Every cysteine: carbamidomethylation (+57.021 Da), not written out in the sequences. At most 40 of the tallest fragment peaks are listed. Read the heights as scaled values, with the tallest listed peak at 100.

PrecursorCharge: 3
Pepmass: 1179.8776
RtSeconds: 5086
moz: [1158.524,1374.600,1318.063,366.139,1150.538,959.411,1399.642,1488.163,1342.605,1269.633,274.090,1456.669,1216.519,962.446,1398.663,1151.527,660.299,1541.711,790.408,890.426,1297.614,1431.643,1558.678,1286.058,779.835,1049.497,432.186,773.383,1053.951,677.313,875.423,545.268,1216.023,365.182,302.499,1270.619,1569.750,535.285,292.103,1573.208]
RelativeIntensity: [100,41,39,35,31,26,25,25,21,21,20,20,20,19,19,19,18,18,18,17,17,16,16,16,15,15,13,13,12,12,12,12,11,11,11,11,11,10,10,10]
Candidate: TAGYGINILGM[+15.9949]DPLSTPFDNEFYN[+0.9840]GLCNRDR
Match probability: 0.80
Competing matches: TAGYGINILGM[+15.9949]DPLSTPFDN[+0.9840]EFYNGLCNRDR - 0.05
The doubt is over which residue is modified.
Source protein: Complement component C9 (C9, P02748)
Residues: 155-185
Species: Homo sapiens
Observed mass: 3536.611 Da
Peaks accounted for under the best match:
  890.426 y7
  1558.678 y12
  779.835 y12 2+
  959.411 y15 2+
  1158.524 y19 2+
  1216.023 y20 2+
  1318.063 y22 2+
  1374.600 y23 2+
  1488.163 y25 2+
  1573.208 y27 2+
  677.313 b7
  790.408 b8
  1286.058 y22-CH4SO 2+
  1342.605 y23-CH4SO 2+
  432.186 b5-H2O
  545.268 b6-H2O
  660.299 b7-NH3
  773.383 b8-NH3
  1216.519 y20 2+ 13C

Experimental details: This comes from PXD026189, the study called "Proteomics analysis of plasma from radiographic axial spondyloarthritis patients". The sample derives from Homo sapiens. Sample conditions: material: depleted plasma; time: baseline; treatment: none (pre-treatment); clinical group: axial spondyloarthritis, responder. Cleavage enzyme: trypsin. Instrument: Q Exactive HF.